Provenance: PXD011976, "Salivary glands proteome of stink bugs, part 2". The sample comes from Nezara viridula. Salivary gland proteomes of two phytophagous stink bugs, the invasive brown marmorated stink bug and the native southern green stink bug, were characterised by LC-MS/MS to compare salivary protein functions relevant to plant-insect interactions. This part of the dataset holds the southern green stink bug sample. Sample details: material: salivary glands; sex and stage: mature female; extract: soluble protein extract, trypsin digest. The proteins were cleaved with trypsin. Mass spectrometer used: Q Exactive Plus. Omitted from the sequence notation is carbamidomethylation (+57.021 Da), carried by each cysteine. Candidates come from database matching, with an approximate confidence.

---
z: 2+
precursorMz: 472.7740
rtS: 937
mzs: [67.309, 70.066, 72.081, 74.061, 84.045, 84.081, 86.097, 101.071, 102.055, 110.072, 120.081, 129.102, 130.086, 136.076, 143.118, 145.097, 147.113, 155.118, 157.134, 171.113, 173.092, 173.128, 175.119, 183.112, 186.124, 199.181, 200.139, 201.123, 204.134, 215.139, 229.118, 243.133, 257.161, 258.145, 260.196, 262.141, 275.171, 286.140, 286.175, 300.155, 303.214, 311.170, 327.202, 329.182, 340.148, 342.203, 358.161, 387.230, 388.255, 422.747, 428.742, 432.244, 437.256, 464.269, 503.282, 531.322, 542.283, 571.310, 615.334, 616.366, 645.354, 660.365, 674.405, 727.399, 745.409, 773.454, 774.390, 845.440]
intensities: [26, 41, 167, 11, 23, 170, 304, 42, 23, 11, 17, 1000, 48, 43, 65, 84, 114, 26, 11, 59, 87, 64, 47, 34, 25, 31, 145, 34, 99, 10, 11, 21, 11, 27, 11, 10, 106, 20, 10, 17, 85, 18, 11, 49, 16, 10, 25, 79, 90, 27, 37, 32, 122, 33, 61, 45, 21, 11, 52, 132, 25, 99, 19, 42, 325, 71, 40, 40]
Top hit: AKELDLAGK (confidence 99%)
Modifications: none; Elemental formula: C41H73N11O14; Calculated monoisotopic mass: 943.5338 Da; Matched intensity: 65%; Bond coverage: 8 of 8; Source protein: 40S ribosomal protein S7 (NEZAVI_LOCUS4022, A0A9P0H0Z7); Protein positions: 47-55; Measured neutral mass: 943.533 Da
Explained peaks:
147.113: y1 +K
204.134: y2 +G
275.171: y3 +A
388.255: y4 +L
503.282: y5 +D
616.366: y6 +L
745.409: y7 +E
437.256: y8^2 +K
200.139: b2 +AK
329.182: b3 +E
129.102: y1-H2O
130.086: y1-NH3
186.124: y2-H2O
257.161: y3-H2O
258.145: y3-NH3
727.399: y7-H2O
428.742: y8-NH3^2
183.112: b2-NH3
311.170: b3-H2O
300.155: DLA internal
340.148: ELD-H2O internal
342.203: LDL internal
358.161: ELD internal
84.045: imm E-H2O
84.081: imm K-NH3
86.097: imm L/I
102.055: imm E